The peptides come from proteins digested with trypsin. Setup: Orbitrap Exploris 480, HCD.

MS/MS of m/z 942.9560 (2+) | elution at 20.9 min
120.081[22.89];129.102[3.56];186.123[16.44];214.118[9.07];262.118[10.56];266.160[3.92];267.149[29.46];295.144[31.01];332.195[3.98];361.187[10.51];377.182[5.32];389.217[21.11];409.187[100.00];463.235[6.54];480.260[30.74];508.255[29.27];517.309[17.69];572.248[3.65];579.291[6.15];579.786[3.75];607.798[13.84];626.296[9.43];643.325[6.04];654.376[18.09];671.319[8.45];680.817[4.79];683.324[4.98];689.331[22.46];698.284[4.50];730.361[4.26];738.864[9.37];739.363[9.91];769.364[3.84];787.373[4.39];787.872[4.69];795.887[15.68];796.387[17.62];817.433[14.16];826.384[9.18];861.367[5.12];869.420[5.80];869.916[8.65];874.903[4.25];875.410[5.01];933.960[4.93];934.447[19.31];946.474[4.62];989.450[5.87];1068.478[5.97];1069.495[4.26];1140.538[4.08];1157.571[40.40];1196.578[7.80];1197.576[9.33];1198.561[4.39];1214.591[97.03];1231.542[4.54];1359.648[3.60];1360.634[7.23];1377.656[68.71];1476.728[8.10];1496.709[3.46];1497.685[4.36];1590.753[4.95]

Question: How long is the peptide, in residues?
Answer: Residue count: 16.

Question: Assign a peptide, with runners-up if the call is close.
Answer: {"FFNVYGPNEYHKGGQK": "99%"}

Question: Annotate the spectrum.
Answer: 332.195: y_3+; 389.217: y_4+; 517.309: y_5+; 817.433: y_7+; 946.474: y_8+; 1157.571: y_10+; 579.291: y_10++; 1214.591: y_11+; 607.798: y_11++; 1377.656: y_12+; 689.331: y_12++; 1476.728: y_13+; 738.864: y_13++; 1590.753: y_14+; 795.887: y_14++; 869.420: y_15++; 295.144: b_2+; 409.187: b_3+; 508.255: b_4+; 671.319: b_5+; 1068.478: b_9+; 1231.542: b_10+; 1496.709: b_12+; 129.102: y_1-H2O+; 1140.538: y_10-NH3+; 1196.578: y_11-H2O+; 1197.576: y_11-NH3+; 1359.648: y_12-H2O+; 1360.634: y_12-NH3+; 680.817: y_12-NH3++; 787.373: y_14-NH3++; 267.149: a_2+; 480.260: a_4+; 643.325: a_5+; 934.447: parent-NH3++; 186.123: internal KG; 214.118: internal NV; 262.118: internal FN; 266.160: internal HK; 361.187: internal FNV; 377.182: internal NVY; 769.364: internal PNEYHK; 120.081: imm(F); 739.363: y_13++ isotope; 787.872: y_14-NH3++ isotope; 796.387: y_14++ isotope; 869.916: y_15++ isotope

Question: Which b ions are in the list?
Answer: b2, b3, b4, b5, b9, b10 and b12.

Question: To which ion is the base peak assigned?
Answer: Assignment for m/z 409.187: b_3+, i.e. the first 3 residues (FFN), charge 1+.